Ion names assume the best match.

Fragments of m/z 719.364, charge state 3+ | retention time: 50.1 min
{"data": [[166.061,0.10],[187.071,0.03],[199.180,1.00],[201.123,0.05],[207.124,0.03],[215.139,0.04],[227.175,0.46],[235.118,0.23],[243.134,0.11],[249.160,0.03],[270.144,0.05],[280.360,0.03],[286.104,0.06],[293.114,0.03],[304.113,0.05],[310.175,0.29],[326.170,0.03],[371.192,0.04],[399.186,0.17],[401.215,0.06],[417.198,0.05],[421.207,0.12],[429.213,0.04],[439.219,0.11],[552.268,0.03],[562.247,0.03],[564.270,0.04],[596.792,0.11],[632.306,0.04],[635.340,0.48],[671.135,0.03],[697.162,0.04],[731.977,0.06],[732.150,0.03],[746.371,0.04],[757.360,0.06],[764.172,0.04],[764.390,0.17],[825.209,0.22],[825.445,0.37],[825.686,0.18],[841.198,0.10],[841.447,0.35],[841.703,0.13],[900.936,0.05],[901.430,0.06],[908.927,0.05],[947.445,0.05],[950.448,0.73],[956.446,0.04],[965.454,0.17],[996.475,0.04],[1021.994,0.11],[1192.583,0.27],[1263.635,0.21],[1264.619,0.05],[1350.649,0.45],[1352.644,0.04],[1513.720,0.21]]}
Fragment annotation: 310.175: y2, 439.219: y3, 635.340: y5, 764.390: y6, 950.448: y8, 1192.583: y9, 596.792: y9^2+, 632.306: y10^2+, 1350.649: y11, 1513.720: y12, 757.360: y12^2+, 900.936: y15^2+, 965.454: y16^2+, 1021.994: y17^2+, 227.175: b2, 1263.635: b11, 421.207: y3-H2O, 746.371: y6-H2O, 956.446: y16-H2O^2+, 996.475: b17-H2O^2+, 199.180: a2, 187.071: GE internal, 201.123: SL internal, 215.139: LE-CO internal, 243.134: LE internal, 286.104: ESS-H2O internal, 293.114: EY internal, 304.113: ESS internal, 326.170: EPV internal, 401.215: SAK[GG] internal, 417.198: LESS internal
Interpretation: ILESSLYSAK[GG]GEEPVEYK - 99%
Calculated monoisotopic mass: 2155.0685 Da; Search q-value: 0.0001; From protein: Integrin alpha-5 (Itga5, P11688); Residues: 123-140; Stretches of unproven order: S4-L6, P14-V15, Y17-K18

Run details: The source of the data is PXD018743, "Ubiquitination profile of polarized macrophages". The sample derives from Mus musculus. Sample details: material: macrophages; treatment: lipopolysaccharide; extract: K-ε-GG ubiquitin remnant peptide enrichment. Digestion was done with trypsin. Acquisition details: instrument Q Exactive, fragmentation HCD.